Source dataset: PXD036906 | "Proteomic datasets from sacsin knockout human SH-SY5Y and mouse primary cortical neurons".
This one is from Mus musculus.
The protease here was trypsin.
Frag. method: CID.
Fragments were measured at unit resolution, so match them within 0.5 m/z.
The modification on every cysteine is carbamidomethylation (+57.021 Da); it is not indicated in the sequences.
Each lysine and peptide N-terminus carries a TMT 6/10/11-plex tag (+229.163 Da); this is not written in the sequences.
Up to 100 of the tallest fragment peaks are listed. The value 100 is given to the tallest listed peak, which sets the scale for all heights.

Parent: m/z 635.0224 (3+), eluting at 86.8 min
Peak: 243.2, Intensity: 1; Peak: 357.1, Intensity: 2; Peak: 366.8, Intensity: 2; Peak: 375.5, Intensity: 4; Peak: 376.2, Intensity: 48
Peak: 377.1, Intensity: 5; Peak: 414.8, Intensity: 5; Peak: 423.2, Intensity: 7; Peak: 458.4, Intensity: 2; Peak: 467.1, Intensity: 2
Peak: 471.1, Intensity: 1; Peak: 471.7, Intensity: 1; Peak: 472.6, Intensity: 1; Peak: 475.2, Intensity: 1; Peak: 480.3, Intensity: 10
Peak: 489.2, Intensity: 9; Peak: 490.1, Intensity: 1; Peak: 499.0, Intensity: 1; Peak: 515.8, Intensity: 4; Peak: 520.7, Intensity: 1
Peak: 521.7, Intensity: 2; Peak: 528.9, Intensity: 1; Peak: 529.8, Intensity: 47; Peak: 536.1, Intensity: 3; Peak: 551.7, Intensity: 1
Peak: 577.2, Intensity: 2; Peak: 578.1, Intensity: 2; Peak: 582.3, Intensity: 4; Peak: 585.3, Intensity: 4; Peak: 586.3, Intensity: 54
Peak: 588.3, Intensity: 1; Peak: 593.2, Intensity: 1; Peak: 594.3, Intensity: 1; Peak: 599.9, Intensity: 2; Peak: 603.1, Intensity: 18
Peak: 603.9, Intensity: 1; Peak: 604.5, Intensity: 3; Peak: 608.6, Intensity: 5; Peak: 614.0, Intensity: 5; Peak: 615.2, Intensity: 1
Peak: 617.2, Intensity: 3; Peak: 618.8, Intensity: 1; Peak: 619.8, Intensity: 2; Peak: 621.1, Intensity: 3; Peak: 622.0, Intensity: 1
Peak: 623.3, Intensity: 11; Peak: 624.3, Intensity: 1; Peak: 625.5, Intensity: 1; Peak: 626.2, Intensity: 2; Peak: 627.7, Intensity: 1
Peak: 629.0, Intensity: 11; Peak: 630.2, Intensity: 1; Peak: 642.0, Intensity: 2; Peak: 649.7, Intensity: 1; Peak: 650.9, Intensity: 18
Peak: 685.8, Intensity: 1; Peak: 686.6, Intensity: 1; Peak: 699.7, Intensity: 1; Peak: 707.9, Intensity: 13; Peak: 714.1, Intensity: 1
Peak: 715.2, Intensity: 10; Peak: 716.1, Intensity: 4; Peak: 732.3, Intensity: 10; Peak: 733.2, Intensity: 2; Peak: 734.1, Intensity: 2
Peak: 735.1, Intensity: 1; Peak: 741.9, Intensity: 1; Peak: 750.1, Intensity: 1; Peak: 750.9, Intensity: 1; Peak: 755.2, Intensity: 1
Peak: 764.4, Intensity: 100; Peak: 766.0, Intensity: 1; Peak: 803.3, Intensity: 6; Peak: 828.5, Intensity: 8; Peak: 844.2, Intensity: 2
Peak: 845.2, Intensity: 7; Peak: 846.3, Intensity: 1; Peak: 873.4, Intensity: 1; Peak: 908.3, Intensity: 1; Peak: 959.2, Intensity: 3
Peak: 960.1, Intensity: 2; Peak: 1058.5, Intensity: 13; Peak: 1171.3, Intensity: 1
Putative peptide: TQEQQDVLENLK
How sure: high
Other candidates: none
Modifications: only the fixed ones; Matched intensity: 75%; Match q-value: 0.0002; From protein: Huntingtin-interacting protein 1 (Hip1, Q8VD75); Precursor neutral mass: 1902.045 Da; Order taken from the database: T1-Q5
Fragment assignments: 366.8 y4^2+ | 376.2 y1 | 377.1 y1 13C | 480.3 b6^2+ | 489.2 y2 | 490.1 y2 13C | 529.8 b7^2+ | 586.3 b8^2+ | 603.1 y3 | 629.0 precursor-H2O^3+ | 650.9 b9^2+ | 707.9 b10^2+ | 715.2 y4-NH3 | 732.3 y4 | 733.2 y4 13C | 764.4 b11^2+ | 828.5 y5-NH3 | 844.2 b5 | 845.2 y5 | 846.3 y5 13C | 959.2 b6 | 960.1 b6 13C | 1058.5 b7